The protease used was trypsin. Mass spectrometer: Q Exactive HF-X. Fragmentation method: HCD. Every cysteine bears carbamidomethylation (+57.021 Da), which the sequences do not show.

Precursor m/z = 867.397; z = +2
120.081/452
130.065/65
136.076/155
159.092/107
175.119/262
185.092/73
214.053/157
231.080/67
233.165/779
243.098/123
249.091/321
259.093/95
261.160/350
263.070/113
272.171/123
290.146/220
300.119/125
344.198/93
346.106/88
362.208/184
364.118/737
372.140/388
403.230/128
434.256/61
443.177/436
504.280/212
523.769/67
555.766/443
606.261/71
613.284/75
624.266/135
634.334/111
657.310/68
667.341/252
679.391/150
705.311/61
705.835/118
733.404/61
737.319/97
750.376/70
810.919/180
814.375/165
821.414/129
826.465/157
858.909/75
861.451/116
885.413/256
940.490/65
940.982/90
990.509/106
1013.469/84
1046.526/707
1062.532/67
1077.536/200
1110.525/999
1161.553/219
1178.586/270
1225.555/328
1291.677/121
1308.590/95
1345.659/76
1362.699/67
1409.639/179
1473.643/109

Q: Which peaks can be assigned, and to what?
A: 120.081 immonium F, 136.076 immonium Y, 175.119 y1, 231.080 int(TM[Oxidation]-H2O), 233.165 a2, 249.091 int(TM[Oxidation]), 261.160 b2, 263.070 int(M[Oxidation]D), 290.146 y2, 344.198 b3-H2O, 346.106 int(TM[Oxidation]D-H2O), 362.208 b3, 364.118 int(TM[Oxidation]D), 403.230 y3, 504.280 y4, 523.769 y9-CH4SO^2, 555.766 y9^2, 606.261 b5-H2O, 613.284 y10^2, 624.266 b5, 667.341 y5, 737.319 y12^2, 750.376 y6-CH4SO, 814.375 y6, 821.414 y7-CH4SO, 885.413 y7, 1013.469 y8, 1046.526 y9-CH4SO, 1110.525 y9, 1161.553 y10-CH4SO, 1225.555 y10, 1308.590 y11-CH4SO, 1409.639 y12-CH4SO, 1473.643 y12

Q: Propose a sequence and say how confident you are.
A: FITM[Oxidation]DPQAM[Oxidation]YTIDR, very strong, 99%

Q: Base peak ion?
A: The peak at m/z 1110.525 is y9: the last 9 residues (PQAMYTIDR), charge 1+.

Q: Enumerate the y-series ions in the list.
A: y1, y2, y3, y4, y5, y6, y7, y8, y9, y10 and y12.

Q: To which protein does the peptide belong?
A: Photosystem II 12 kDa extrinsic protein (PSB, D7G9E0), residues 138 to 151.